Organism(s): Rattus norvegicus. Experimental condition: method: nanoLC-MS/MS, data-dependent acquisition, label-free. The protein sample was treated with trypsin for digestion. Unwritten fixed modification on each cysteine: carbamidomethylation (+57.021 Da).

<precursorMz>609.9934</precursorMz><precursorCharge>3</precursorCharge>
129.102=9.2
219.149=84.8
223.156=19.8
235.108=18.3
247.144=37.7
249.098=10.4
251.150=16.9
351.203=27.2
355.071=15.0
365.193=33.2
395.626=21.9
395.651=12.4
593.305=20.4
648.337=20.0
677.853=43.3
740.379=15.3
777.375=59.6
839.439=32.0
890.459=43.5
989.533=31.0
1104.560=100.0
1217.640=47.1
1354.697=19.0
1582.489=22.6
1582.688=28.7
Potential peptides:
1. VFVQHIDVLEN[-17.0265]SLGFK (medium)
Neutral mass: 1826.958 Da
What each peak is:
mz,ion
129.102,y1-H2O
219.149,a2
223.156,internal HI-CO
247.144,b2
251.150,internal HI
351.203,y3
365.193,internal VQH
648.337,y6
677.853,y12(2+)
777.375,y7
839.439,b7
890.459,y8
989.533,y9
1104.560,y10
1217.640,y11
1354.697,y12